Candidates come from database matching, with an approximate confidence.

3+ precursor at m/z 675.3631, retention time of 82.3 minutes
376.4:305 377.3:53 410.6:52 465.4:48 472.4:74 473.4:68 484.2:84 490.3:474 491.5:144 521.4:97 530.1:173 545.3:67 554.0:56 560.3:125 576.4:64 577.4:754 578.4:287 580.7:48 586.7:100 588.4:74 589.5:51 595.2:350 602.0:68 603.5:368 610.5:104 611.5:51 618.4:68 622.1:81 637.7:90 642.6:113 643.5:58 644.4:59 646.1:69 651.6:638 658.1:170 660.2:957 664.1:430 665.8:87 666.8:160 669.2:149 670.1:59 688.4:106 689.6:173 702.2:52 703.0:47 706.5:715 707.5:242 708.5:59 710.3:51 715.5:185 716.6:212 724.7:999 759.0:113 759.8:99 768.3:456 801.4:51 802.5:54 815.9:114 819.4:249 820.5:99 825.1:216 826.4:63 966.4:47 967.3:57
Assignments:
mz,ion
376.4,y1 +K(tmt)
490.3,y2 +N
577.4,y3 +S
706.5,y4 +E
819.4,y5 +L
484.2,y6²⁺ +F
642.6,y12³⁺
465.4,b6²⁺
530.1,b7²⁺ +E
603.5,b8²⁺ +F
660.2,b9²⁺ +L
724.7,b10²⁺ +E
768.3,b11²⁺ +S
825.1,b12²⁺ +N
472.4,y2-H2O
802.5,y5-NH3
715.5,b10-H2O²⁺
759.0,b11-H2O²⁺
815.9,b12-H2O²⁺
377.3,y1 13C
491.5,y2 13C
578.4,y3 13C
707.5,y4 13C
820.5,y5 13C
Putative peptide: VNK(tmt)DNEEFLESNK(tmt)
Confidence: very strong, 99%
Mods: a TMT 6/10/11-plex tag on K3 and a TMT 6/10/11-plex tag on K13 | Molecular formula: C82[13C]8H144N20[15N]2O30 | Share of listed intensity explained: 62% | Bonds covered: 8 of 12 | Protein's organism: Mus musculus

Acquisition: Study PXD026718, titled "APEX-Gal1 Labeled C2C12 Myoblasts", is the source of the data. The sample was obtained from Mus musculus. Proteins were proteolysed with trypsin. Acquisition details: instrument Orbitrap Fusion, fragmentation CID. Low-resolution MS/MS; allow 0.5 m/z on fragment masses.